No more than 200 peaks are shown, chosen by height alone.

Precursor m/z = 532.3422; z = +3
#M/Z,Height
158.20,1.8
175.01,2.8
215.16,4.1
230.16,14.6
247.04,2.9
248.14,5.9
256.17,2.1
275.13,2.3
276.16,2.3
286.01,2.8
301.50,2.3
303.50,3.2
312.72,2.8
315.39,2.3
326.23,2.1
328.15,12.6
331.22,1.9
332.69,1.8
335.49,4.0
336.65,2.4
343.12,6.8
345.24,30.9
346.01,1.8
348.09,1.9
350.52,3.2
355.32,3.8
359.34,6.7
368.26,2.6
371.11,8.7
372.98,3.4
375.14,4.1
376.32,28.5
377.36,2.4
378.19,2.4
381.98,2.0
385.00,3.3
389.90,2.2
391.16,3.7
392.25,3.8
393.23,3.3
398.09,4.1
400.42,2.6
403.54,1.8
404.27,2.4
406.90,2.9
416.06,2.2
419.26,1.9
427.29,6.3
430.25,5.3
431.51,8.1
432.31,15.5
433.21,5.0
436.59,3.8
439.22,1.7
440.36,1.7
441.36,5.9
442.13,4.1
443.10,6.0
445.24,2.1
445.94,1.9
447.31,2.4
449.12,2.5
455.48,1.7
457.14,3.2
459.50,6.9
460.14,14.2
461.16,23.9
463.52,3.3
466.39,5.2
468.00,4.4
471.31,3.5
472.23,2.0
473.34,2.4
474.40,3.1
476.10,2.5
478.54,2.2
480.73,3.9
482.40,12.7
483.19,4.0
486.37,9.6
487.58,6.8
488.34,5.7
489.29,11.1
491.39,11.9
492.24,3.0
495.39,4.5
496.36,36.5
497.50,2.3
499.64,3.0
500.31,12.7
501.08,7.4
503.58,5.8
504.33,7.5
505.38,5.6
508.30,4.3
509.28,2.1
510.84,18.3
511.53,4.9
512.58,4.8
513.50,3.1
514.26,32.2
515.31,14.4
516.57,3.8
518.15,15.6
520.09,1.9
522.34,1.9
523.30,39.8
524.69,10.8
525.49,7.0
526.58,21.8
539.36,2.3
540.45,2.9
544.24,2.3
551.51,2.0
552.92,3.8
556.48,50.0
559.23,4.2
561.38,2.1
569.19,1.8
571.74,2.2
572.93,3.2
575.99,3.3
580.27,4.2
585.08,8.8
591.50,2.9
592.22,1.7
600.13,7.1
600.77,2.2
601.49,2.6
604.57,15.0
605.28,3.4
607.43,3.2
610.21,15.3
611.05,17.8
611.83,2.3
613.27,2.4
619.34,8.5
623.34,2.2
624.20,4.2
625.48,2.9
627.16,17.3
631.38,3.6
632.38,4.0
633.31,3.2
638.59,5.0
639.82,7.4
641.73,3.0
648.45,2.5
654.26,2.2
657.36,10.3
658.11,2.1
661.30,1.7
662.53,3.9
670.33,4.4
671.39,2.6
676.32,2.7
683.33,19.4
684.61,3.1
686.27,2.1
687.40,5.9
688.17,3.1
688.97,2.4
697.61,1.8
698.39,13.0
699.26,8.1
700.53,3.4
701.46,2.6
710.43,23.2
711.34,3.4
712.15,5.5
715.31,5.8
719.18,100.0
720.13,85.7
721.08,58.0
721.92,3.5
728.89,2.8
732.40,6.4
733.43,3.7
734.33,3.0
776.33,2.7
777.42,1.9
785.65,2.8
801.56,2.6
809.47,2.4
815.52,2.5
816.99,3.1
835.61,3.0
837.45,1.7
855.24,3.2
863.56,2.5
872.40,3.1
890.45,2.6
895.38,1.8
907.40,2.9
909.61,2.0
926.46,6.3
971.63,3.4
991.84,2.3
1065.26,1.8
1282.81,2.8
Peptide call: (+229.16)-LK(+229.16)YQIDK(+229.16) 0.90
Mods: a TMT 6/10/11-plex tag on the N-terminus, a TMT 6/10/11-plex tag on K2 and a TMT 6/10/11-plex tag on K7; Calculated mass: 1594.0063 Da; Bonds covered: 6 of 6; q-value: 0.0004; Observed mass: 1594.005 Da; Order taken from the database: none
Annotated peaks:
ion	m/z
b4^2+	496.36
y1	376.32
precursor-18^3+	526.58
y6^2+	627.16
b3^2+	432.31
b6^2+	610.21
y3	604.57
y2	491.39
y4	732.40
y4 isotope	733.43
b2	700.53
y2 isotope	492.24
b3	863.56
y1 isotope	377.36

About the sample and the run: The sample was obtained from Homo sapiens. Sample details: fraction: 5. Proteolysis: trypsin. How were the spectra acquired? On Orbitrap Fusion Lumos, using CID. The fragment scans are low resolution (about ±0.5 m/z).